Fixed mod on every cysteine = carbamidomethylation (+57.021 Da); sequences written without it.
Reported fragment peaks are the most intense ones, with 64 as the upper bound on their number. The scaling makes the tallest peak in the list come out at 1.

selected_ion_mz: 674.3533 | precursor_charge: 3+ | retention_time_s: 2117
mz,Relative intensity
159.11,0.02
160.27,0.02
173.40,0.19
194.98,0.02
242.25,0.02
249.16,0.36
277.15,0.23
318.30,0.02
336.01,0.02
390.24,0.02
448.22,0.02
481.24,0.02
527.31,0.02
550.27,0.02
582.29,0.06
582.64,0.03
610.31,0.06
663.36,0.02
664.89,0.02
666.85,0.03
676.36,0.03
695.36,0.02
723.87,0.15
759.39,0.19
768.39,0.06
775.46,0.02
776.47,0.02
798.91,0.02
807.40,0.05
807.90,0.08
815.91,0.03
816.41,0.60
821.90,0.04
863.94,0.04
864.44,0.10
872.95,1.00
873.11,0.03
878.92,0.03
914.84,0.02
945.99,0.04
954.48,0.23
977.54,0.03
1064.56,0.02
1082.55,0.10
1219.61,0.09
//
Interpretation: LYINAGGIHGSGLSVTSGW[Trp->Kynurenin]K
Match confidence: 0.85
Molecular formula: C90H141N25O28; Calculated monoisotopic mass: 2020.0378 Da; Bond coverage: 12 of 19; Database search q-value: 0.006; Neutral mass: 2020.038 Da; Order not fixed by the main ion series: G10-L13, S14-V15, S17-K20
Assigned peaks: 481.24 y4; 582.29 y5; 768.39 y7; 1082.55 y11; 1219.61 y12; 610.31 y12++; 666.85 y13++; 695.36 y14++; 723.87 y15++; 759.39 y16++; 816.41 y17++; 872.95 y18++; 954.48 y19++; 277.15 b2; 390.24 b3; 864.44 y8-NH3; 807.40 y17-H2O++; 807.90 y17-NH3++; 863.94 y18-H2O++; 249.16 a2

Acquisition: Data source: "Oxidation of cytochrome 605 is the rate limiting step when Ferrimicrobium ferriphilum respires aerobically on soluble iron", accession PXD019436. Taxon: Ferrimicrobium acidiphilum DSM 19497. Conditions of this sample: run type: fraction series; strain: DSM 19497; material: cells; fraction: basic reverse phase fraction 03. The proteins had been digested by trypsin. Acquired on Orbitrap Fusion with HCD.